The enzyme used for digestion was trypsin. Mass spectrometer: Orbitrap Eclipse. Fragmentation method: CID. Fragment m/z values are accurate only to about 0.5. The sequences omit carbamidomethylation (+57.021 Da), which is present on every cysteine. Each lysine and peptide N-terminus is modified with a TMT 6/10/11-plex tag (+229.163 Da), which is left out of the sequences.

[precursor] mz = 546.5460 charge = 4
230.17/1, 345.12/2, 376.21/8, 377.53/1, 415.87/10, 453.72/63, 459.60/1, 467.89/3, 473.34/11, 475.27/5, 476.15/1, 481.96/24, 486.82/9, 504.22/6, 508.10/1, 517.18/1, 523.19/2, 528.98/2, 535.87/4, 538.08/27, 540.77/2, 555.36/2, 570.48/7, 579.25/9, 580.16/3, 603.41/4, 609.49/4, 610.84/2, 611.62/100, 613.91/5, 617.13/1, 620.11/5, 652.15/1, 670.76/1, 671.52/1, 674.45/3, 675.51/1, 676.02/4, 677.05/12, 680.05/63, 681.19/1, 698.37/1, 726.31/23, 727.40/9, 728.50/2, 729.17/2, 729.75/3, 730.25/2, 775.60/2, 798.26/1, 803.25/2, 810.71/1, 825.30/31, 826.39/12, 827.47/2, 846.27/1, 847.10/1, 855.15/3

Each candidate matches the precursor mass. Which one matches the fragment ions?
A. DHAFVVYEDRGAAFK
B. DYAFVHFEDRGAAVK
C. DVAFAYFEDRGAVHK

B, i.e. DYAFVHFEDRGAAVK.

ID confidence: 0.99
Fragment matches: y1 (376.21); y6++ (415.87); y10+++ (453.72); y7++ (473.34); y2 (475.27); y2 13C (476.15); b6++ (481.96); y11+++ (486.82); y8++ (538.08); b3 (579.25); b3 13C (580.16); y9++ (611.62); y5 (674.45); y5 13C (675.51); b9++ (677.05); y10++ (680.05); b4 (726.31); b4 13C (727.40); b5 (825.30); b5 13C (826.39); b13++ (855.15)